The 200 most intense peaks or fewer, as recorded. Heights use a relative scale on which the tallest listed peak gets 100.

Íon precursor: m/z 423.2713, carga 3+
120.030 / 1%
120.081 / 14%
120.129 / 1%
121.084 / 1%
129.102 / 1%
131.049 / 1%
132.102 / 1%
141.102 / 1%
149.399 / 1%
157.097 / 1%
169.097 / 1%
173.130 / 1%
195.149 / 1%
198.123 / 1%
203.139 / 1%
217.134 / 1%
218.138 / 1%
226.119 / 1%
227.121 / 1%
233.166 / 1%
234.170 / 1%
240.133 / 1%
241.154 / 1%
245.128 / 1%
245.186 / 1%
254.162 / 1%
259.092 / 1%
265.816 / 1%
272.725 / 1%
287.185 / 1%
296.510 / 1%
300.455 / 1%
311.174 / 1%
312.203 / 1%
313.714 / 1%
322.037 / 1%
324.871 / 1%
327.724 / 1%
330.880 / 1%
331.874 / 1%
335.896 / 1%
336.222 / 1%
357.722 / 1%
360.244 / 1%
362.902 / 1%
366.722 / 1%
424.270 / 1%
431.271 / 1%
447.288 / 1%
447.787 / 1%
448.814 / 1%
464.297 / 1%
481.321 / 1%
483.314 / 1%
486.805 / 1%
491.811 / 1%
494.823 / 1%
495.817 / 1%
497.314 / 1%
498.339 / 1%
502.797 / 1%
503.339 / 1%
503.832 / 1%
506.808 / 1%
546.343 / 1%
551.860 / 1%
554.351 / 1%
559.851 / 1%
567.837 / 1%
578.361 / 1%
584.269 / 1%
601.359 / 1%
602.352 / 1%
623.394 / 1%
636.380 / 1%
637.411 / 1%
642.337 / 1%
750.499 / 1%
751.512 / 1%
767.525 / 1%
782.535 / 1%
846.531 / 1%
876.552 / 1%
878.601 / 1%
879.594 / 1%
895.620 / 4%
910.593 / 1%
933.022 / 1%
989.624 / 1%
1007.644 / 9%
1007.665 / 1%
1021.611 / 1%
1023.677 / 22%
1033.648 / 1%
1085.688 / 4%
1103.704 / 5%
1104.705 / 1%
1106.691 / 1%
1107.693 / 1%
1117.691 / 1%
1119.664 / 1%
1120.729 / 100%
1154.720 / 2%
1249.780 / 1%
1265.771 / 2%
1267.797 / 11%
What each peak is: y1 = 132.102; y2 = 245.186; y4 = 498.339; y5++ = 327.724; y6 = 767.525; y7 = 895.620; y8 = 1023.677; y9 = 1120.729; b2 = 245.128; y4-NH3 = 481.321; y5-NH3 = 637.411; y6-NH3 = 750.499; y7-NH3 = 878.601; y8-NH3++ = 503.832; y9-NH3 = 1103.704; b9-NH3 = 1119.664; b9-H2O++ = 559.851; a2 = 217.134; precursor = 1267.797; int. PQ-CO = 198.123; int. PQ = 226.119; int. RP = 254.162; int. PQKLR = 623.394; imm(F) = 120.081; imm(F) M+1 = 121.084; a2 M+1 = 218.138; int. PQ M+1 = 227.121; y9-NH3 M+1 = 1104.705
Best hit: FPQKLRPRLL, probability 90%
Modifications: none; Elemental formula: C60H102N18O12; Precursor error: -0.3 ppm; Share of listed intensity explained: 83%; Cleavages seen: 8 of 9; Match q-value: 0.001; Protein match: Sacsin (SACS, Q9NZJ4); Taxon: Homo sapiens; Observed mass: 1266.792 Da; Order taken from the database: P7-R8

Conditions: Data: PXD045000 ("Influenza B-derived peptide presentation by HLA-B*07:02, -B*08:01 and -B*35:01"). The sample comes from Homo sapiens. The study identifies influenza B virus peptides presented by HLA-B*07:02, -B*08:01 and -B*35:01, using C1R B-lymphoblastoid cells transfected with each allele, infected with influenza B or left uninfected, and profiling HLA class I immunopeptidomes. This deposit holds the uninfected C1R.B*07:02 and C1R.B*35:01 samples, each split into 9 peptide fraction pools. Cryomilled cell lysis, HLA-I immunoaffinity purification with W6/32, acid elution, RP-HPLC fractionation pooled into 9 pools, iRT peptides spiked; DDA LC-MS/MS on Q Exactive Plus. Recorded for this sample: strain: C1R.B*07:02; material: B-lymphoblastoid cells; genotype: transfected with HLA-B*07:02; treatment: uninfected; extract: HLA class I peptides immunopurified with W6/32 antibody; fraction: pool 1. Digestion: none; peptides measured without protease treatment.